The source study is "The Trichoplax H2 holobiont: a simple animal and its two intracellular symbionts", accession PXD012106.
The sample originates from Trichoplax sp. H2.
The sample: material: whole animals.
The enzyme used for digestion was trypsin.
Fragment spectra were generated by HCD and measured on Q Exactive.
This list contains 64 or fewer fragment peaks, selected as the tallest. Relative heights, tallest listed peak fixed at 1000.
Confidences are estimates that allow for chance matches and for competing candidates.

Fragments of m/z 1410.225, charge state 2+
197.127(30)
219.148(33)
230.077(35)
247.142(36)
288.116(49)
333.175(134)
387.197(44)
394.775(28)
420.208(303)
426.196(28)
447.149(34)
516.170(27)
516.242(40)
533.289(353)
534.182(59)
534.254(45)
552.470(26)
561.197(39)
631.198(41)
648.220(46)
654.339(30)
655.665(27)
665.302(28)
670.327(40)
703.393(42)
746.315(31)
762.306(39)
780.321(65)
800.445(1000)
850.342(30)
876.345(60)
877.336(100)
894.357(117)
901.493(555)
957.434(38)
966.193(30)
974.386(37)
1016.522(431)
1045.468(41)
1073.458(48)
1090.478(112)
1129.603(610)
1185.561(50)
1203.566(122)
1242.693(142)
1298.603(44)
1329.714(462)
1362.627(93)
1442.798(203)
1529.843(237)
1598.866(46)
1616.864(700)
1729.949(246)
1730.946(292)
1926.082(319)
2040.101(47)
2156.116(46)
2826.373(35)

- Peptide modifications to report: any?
  None.

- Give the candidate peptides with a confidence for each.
  FVSAEMDNPVISSLSIIDTPGILSGEK
How sure: 99%

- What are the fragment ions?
  internal PV (197.127); a2 (219.148); internal DN (230.077); b2 (247.142); internal SAE (288.116); y3 (333.175); b4-H2O (387.197); y4 (420.208); internal DNPV (426.196); internal AEMD (447.149); b5-H2O (516.242); y5 (533.289); b5 (534.254); b6 (665.302); y7 (703.393); b7-H2O (762.306); b7 (780.321); y8 (800.445); b8-H2O (876.345); b8-NH3 (877.336); b8 (894.357); y9 (901.493); b9-NH3 (974.386); y10 (1016.522); b10-NH3 (1073.458); b10 (1090.478); y11 (1129.603); b11-H2O (1185.561); b11 (1203.566); y12 (1242.693); y13 (1329.714); y14 (1442.798); y15 (1529.843); y16-H2O (1598.866); y16 (1616.864); y17 (1729.949); y17 M+1 (1730.946); y19 (1926.082); y20 (2040.101)

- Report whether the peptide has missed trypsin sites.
  There are none.

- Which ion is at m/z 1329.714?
  The peak at m/z 1329.714 is assigned to y13, which represents the last 13 residues (SIIDTPGILSGEK), charge 1+.

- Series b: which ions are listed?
  b2, b5, b6, b7, b8, b10 and b11.

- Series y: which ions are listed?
  y3, y4, y5, y7, y8, y9, y10, y11, y12, y13, y14, y15, y16, y17, y19 and y20.